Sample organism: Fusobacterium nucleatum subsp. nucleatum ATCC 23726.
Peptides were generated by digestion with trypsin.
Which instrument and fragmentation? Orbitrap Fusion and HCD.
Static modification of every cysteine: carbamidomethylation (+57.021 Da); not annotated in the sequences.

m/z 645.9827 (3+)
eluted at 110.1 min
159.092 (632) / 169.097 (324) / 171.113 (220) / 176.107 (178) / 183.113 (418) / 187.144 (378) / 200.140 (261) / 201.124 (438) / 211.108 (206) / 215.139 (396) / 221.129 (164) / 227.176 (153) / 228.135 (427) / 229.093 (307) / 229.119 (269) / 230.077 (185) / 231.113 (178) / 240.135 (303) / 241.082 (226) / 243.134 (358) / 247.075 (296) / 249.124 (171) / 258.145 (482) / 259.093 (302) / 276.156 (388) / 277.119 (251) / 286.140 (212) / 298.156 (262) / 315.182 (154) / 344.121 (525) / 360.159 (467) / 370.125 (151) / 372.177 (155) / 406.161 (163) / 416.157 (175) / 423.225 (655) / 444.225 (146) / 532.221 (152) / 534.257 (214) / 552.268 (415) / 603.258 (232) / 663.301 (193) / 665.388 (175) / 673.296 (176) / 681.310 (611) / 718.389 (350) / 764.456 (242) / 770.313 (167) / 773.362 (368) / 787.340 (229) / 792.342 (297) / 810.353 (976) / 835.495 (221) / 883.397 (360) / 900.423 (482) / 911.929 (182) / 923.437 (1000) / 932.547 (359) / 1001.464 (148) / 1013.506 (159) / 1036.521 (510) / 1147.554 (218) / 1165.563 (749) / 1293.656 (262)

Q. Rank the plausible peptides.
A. INNDWKEILEEEFEK
How sure: 0.99

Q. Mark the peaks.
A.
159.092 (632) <imm. W> / 169.097 (324) <?> / 171.113 (220) <?> / 176.107 (178) <?> / 183.113 (418) <?> / 187.144 (378) <?> / 200.140 (261) <a2+> / 201.124 (438) <?> / 211.108 (206) <b2-NH3+> / 215.139 (396) <int EI-CO> / 221.129 (164) <?> / 227.176 (153) <int IL> / 228.135 (427) <b2+> / 229.093 (307) <int NN> / 229.119 (269) <?> / 230.077 (185) <int ND> / 231.113 (178) <?> / 240.135 (303) <?> / 241.082 (226) <int EE-H2O> / 243.134 (358) <int EI> / 247.075 (296) <?> / 249.124 (171) <int EF-CO> / 258.145 (482) <y2-H2O+> / 259.093 (302) <int EE> / 276.156 (388) <y2+> / 277.119 (251) <int EF> / 286.140 (212) <?> / 298.156 (262) <?> / 315.182 (154) <int WK> / 344.121 (525) <int NND> / 360.159 (467) <?> / 370.125 (151) <?> / 372.177 (155) <int LEE> / 406.161 (163) <int EEF> / 416.157 (175) <int NDW> / 423.225 (655) <y3+> / 444.225 (146) <int WKE> / 532.221 (152) <?> / 534.257 (214) <y4-H2O+> / 552.268 (415) <y4+> / 603.258 (232) <?> / 663.301 (193) <y5-H2O+> / 665.388 (175) <?> / 673.296 (176) <?> / 681.310 (611) <y5+> / 718.389 (350) <?> / 764.456 (242) <?> / 770.313 (167) <?> / 773.362 (368) <?> / 787.340 (229) <?> / 792.342 (297) <y6-H2O+> / 810.353 (976) <y6+> / 835.495 (221) <?> / 883.397 (360) <b7-NH3+> / 900.423 (482) <b7+> / 911.929 (182) <y14++> / 923.437 (1000) <y7+> / 932.547 (359) <?> / 1001.464 (148) <?> / 1013.506 (159) <b8+> / 1036.521 (510) <y8+> / 1147.554 (218) <y9-H2O+> / 1165.563 (749) <y9+> / 1293.656 (262) <y10+>

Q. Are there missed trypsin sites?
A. Yes, 1: after K6.

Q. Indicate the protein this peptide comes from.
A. Uracil-DNA glycosylase (ung, Q8R634), residues 4 to 18.

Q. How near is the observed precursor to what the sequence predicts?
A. From the calculated m/z, 645.9827, an error of +0.1 ppm follows.